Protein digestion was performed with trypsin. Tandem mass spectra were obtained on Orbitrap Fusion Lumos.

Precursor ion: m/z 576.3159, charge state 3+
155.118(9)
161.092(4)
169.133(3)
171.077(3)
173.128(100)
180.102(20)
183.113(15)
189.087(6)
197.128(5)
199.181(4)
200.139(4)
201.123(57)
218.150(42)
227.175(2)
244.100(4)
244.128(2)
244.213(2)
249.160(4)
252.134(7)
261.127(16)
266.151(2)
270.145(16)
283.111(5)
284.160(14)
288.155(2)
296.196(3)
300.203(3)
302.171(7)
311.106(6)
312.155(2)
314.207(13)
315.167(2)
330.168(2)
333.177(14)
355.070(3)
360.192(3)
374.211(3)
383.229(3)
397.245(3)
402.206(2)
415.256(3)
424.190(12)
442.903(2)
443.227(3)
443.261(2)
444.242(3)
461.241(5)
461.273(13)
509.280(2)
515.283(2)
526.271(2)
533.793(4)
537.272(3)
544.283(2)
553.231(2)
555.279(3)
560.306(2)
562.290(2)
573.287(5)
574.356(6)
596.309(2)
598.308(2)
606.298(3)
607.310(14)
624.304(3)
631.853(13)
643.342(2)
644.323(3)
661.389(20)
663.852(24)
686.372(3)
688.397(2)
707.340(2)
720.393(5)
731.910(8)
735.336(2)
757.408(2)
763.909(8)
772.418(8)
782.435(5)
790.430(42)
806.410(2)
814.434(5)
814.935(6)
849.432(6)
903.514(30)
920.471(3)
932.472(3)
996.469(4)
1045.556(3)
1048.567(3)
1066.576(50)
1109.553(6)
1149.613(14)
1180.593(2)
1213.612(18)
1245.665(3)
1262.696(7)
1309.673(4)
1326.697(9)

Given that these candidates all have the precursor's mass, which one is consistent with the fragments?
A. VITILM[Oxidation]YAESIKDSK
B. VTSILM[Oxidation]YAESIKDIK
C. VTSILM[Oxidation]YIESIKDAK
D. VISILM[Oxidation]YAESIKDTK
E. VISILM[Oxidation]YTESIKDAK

C, namely VTSILM[Oxidation]YIESIKDAK. Count the b and y ions that match: 3 for A, 12 for B, 18 for C, 1 for D and 7 for E.

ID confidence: 0.99
Fragment annotation: int(TS-CO) 161.092; int(TS-H2O) 171.077; a2 173.128; b2-H2O 183.113; int(TS) 189.087; int(IL-CO) 199.181; y2-H2O 200.139; b2 201.123; y2 218.150; int(IL) 227.175; int(KD) 244.128; int(LM[Oxidation]) 261.127; b3-H2O 270.145; int(M[Oxidation]Y-CO) 283.111; int(TSI-H2O) 284.160; b3 288.155; int(SIL-H2O) 296.196; int(TSI) 302.171; int(M[Oxidation]Y) 311.106; int(IES-H2O) 312.155; int(SIL) 314.207; y3-H2O 315.167; int(IES) 330.168; y3 333.177; int(ILM[Oxidation]) 374.211; b4-H2O 383.229; int(TSIL) 415.256; int(LM[Oxidation]Y) 424.190; y4-H2O 443.261; y4-NH3 444.242; int(SILM[Oxidation]) 461.241; y4 461.273; y9²⁺ 533.793; int(ILM[Oxidation]Y) 537.272; int(M[Oxidation]YIE) 553.231; y5 574.356; y10-H2O²⁺ 598.308; y10²⁺ 607.310; y11-CH4SO²⁺ 631.853; b6-H2O 643.342; y6 661.389; y11²⁺ 663.852; y12-CH4SO²⁺ 688.397; y12²⁺ 720.393; y13-CH4SO²⁺ 731.910; y13²⁺ 763.909; y7-H2O 772.418; y14-CH4SO²⁺ 782.435; y7 790.430; b7-H2O 806.410; y14²⁺ 814.434; y14²⁺ isotope 814.935; y8 903.514; y9-H2O 1048.567; y9 1066.576; y10-CH4SO 1149.613; y10 1213.612; y11-CH4SO 1262.696; y11-NH3 1309.673; y11 1326.697